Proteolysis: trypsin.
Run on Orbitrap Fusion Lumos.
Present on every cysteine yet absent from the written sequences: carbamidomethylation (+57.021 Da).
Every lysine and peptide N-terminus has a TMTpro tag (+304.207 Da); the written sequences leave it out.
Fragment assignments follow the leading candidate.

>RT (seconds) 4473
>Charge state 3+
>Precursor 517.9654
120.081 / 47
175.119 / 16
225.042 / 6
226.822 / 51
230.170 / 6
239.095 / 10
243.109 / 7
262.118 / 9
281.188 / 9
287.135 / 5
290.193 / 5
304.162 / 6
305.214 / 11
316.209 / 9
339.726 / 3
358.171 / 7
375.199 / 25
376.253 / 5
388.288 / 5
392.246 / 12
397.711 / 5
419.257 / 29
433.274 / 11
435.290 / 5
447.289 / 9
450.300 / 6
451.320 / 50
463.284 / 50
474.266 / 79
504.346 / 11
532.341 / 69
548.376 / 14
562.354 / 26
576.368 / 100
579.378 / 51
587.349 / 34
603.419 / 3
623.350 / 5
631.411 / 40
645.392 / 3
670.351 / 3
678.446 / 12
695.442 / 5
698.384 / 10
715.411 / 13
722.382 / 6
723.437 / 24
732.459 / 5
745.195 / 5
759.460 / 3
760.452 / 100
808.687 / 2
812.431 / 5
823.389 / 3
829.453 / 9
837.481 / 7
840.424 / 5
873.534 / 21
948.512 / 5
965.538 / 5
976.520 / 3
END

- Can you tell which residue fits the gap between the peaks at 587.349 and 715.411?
  It works out to 128.062, which fits glutamine (Q) (residue mass 128.059).

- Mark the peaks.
  y1 +R = 175.119; y2 +E = 304.162; y3 +A = 375.199; y4 +V = 474.266; y5 +I = 587.349; y6 +Q = 715.411; y7 +N = 829.453; y8 +F = 976.520; b1 +S = 392.246; b2 +A = 463.284; b3 +L = 576.368; b4 +F = 723.437; b5 +N = 837.481; b6 +Q = 965.538; y2-17 = 287.135; y3-17 = 358.171; y6-17 = 698.384; y7-17 = 812.431; b6-17 = 948.512; a2 = 435.290; a3 = 548.376; a4 = 695.442; internal NQ = 243.109; internal FN = 262.118; imm. F = 120.081; tag ion = 305.214

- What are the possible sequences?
  SALFNQIVAER
Match probability: 0.99
Probable co-eluting peptide: NLVELVQK (3+, m/z 517.66): y1 = 451.320; b2 = 532.341; y2 = 579.378; b3 = 631.411; y3 = 678.446; b4 = 760.452; b5 = 873.534